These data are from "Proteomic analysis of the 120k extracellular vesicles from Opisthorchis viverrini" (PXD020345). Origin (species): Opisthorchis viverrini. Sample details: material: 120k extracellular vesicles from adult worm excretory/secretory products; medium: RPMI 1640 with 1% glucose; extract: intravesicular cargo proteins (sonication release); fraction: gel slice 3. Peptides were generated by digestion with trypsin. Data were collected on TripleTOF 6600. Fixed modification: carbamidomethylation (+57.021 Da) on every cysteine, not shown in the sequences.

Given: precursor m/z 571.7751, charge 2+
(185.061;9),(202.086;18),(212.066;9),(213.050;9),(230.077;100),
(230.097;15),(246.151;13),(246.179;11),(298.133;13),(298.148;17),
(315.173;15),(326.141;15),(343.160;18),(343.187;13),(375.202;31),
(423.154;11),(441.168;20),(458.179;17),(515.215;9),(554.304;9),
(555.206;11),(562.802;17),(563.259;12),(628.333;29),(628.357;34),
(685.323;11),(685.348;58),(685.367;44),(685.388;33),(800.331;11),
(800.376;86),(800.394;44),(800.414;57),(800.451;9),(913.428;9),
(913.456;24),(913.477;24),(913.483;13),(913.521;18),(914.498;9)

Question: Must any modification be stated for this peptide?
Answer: The answer is no.

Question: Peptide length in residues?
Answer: It contains 11 residues.

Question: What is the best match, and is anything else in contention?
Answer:
#1 DNLDGGPVEAR (0.99)

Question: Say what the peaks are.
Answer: 246.15 is y2 | 375.20 is y3 | 628.33 is y6 | 685.37 is y7 | 343.19 is y7++ | 800.39 is y8 | 913.48 is y9 | 230.08 is b2 | 343.16 is b3 | 458.18 is b4 | 515.22 is b5 | 554.30 is y5-NH3 | 212.07 is b2-H2O | 213.05 is b2-NH3 | 326.14 is b3-NH3 | 441.17 is b4-NH3 | 555.21 is b6-NH3 | 202.09 is a2 | 315.17 is a3 | 563.26 is precursor-NH3++

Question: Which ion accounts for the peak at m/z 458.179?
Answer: The peak at m/z 458.179 belongs to b4, i.e. the first 4 residues (DNLD), charge 1+.